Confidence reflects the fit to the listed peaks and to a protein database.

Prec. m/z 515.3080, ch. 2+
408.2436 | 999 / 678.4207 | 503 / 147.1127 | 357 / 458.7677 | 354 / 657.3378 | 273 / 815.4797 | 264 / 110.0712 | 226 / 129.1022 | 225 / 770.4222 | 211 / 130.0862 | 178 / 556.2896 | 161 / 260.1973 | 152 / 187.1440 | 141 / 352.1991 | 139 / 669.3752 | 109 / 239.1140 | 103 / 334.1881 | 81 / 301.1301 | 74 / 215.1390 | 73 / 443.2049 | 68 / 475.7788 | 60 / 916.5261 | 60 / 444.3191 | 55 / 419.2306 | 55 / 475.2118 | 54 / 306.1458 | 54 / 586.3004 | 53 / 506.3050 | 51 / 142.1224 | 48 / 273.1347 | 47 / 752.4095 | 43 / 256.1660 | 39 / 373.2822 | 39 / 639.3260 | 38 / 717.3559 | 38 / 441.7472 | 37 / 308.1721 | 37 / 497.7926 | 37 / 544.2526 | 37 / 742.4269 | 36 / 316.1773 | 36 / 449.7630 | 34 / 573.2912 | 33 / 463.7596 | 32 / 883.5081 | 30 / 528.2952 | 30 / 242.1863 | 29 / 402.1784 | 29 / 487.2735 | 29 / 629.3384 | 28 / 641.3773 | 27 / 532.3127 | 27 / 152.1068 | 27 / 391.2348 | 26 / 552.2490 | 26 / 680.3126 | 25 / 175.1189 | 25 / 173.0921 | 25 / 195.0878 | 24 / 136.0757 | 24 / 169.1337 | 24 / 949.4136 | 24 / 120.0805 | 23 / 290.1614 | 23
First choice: LTHYAALLK (very strong, 99%)
Mass error: -0.4 ppm | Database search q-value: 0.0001 | Protein: Prolactin-2C3 (Prl2c3, P04768) | Residues: 103-111 | Order not fixed by the main ion series: Y4-A5
Marked peaks: 110.0712 [immonium H], 129.1022 [y1-H2O+], 130.0862 [y1-NH3+], 136.0757 [immonium Y], 147.1127 [y1+], 187.1440 [a2+], 215.1390 [b2+], 239.1140 [int TH], 242.1863 [y2-H2O+], 256.1660 [int AAL], 260.1973 [y2+], 273.1347 [int HY-CO], 301.1301 [int HY], 306.1458 [int YAA], 334.1881 [b3-H2O+], 352.1991 [b3+], 373.2822 [y3+], 402.1784 [int THY], 408.2436 [y7++], 419.2306 [int YAAL], 443.2049 [int HYAA], 444.3191 [y4+], 449.7630 [y8-H2O++], 458.7677 [y8++], 506.3050 [precursor-H2O++], 586.3004 [b5+], 629.3384 [a6+], 639.3260 [b6-H2O+], 657.3378 [b6+], 678.4207 [y6+], 742.4269 [a7+], 752.4095 [b7-H2O+], 770.4222 [b7+], 815.4797 [y7+], 883.5081 [b8+], 916.5261 [y8+]

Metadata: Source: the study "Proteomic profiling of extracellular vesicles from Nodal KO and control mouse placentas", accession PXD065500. This one is from Mus musculus. Conditions of this sample: material: placental extracellular vesicles; time: embryonic day 10.5; extract: size exclusion chromatography EVs, gel band. Proteins were digested with trypsin. Recorded on Orbitrap Fusion.